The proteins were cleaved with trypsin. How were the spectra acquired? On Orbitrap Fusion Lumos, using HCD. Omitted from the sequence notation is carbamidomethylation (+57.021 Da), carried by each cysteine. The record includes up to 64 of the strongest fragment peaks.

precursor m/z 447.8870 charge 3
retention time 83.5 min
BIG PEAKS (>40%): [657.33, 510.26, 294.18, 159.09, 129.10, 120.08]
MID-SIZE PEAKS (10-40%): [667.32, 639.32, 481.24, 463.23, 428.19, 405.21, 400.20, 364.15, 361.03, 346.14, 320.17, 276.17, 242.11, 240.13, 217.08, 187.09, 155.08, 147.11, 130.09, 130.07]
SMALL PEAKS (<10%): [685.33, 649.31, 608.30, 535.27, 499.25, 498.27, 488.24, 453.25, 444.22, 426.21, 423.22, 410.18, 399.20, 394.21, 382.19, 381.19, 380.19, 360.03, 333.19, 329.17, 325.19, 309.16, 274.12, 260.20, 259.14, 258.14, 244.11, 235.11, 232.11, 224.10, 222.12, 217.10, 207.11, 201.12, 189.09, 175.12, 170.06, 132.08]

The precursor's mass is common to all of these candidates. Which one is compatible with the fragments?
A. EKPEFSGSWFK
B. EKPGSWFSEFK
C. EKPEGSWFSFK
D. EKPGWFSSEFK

EKPGSWFSEFK, labeled B. A count of matched b and y ions gives 3 for A, 9 for B, 3 for C and 5 for D.

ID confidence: confident, 99%
Peak assignments: 120.08 is imm(F), 510.26 is y4, 294.18 is y2, 657.33 is y5, 129.10 is y1-H2O, 159.09 is imm(W), 240.13 is b2-H2O, 147.11 is y1, 242.11 is internal PGS, 405.21 is y3-H2O, 217.08 is internal SE, 667.32 is b6-H2O, 481.24 is b5-H2O, 428.19 is internal PGSW, 346.14 is internal FSE-H2O, 155.08 is internal PG, 130.09 is y1-NH3, 364.15 is internal FSE, 639.32 is y5-H2O, 276.17 is y2-H2O, 423.22 is y3, 685.33 is b6, 394.21 is b4-H2O, 189.09 is internal SE-CO, 274.12 is internal SW, 217.10 is internal FS-H2O, 235.11 is internal FS, 258.14 is b2, 329.17 is y5++, 207.11 is internal FS-CO, 224.10 is internal PGS-H2O, 499.25 is b5